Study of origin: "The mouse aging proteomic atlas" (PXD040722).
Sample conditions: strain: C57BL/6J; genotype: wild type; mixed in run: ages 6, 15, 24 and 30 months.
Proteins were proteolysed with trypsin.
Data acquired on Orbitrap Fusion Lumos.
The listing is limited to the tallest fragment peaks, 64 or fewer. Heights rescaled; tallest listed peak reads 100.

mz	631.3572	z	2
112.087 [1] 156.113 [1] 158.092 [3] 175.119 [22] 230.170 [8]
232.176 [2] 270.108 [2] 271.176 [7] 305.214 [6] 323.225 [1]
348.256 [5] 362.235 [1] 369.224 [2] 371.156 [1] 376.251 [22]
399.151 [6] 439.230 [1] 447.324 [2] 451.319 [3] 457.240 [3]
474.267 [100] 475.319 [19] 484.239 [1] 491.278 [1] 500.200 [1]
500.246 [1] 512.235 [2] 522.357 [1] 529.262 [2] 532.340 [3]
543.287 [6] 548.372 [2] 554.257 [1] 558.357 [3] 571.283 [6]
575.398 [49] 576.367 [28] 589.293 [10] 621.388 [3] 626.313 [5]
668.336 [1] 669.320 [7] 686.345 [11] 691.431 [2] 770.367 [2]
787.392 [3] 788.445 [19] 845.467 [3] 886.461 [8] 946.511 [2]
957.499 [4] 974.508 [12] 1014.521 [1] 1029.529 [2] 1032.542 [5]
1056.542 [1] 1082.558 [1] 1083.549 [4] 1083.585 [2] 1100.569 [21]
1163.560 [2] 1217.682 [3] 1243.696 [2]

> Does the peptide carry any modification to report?
Yes, namely a TMTpro tag on the N-terminus and deamidation on N5.

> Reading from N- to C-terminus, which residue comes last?
Arginine, symbol R.

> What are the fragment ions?
474.27 (y4); 576.37 (b3); 175.12 (y1); 376.25 (b1); 788.45 (b5); 475.32 (b2); 974.51 (b7); 686.35 (y6); 589.29 (y5); 886.46 (y8); 669.32 (y6-NH3); 271.18 (y2-NH3); 571.28 (y5-H2O); 399.15 (int(PN[+0.9840]GE)); 305.21 (cleaved tag); 348.26 (a1); 558.36 (b3-H2O); 457.24 (y4-NH3); 787.39 (y7); 158.09 (y1-NH3); 845.47 (b6); 512.24 (int(PN[+0.9840]GEI)); 946.51 (a7); 548.37 (a3); 447.32 (a2); 770.37 (y7-NH3); 270.11 (int(PN[+0.9840]G)); 371.16 (int(TPN[+0.9840]G)); 112.09 (R-NH3 immonium); 668.34 (y6-H2O)

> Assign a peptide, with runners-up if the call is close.
- [+304.2071]-AVTPN[+0.9840]GEIR, probability 99%